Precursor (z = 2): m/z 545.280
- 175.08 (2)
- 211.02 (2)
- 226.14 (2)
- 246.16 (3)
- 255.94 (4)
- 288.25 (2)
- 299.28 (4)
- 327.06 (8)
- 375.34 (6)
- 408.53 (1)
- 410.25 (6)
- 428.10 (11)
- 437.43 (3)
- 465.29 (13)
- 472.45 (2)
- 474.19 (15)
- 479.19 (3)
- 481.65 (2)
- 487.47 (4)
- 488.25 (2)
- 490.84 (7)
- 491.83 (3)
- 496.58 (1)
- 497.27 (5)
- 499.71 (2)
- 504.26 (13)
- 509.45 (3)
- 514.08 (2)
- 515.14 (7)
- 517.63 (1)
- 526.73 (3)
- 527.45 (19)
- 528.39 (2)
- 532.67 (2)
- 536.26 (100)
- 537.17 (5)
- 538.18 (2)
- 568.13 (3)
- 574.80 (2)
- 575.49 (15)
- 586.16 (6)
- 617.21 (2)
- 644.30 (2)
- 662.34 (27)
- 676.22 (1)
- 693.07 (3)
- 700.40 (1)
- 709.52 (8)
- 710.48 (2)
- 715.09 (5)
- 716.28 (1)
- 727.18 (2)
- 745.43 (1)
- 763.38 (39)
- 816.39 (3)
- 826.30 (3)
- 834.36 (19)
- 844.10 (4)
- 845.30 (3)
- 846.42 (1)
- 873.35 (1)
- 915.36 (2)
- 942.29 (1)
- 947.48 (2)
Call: AALATSAEEAR (confidence 99%)
Elemental formula: C44H76N14O18
Calculated mass: 1088.5462 Da
Intensity explained: 69%
Cleavages seen: 9 of 10
Source protein: phosphopyruvate hydratase (Os09g0375000, B7FA07)
Organism: Oryza sativa
Neutral mass: 1088.545 Da
Peak assignments:
246.16,y2
255.94,b3
288.25,y5^2
327.06,b4
410.25,b5-H2O
428.10,b5
465.29,y9-H2O^2
474.19,y9^2
497.27,b6-H2O
504.26,y4
515.14,b6
536.26,precursor-H2O^2
568.13,b7-H2O
586.16,b7
662.34,y6
715.09,b8
716.28,b8+i
763.38,y7
826.30,b9-H2O
834.36,y8
844.10,b9
915.36,b10

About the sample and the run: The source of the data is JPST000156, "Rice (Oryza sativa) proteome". The material is from Oryza sativa. Conditions of this sample: material: undifferentiated cultured cells; extract: tryptic digest; fraction: SCX fraction 2. The proteins were cleaved with trypsin. Mass spectrometer used: LTQ Orbitrap. The fragment scans are low resolution (about ±0.5 m/z).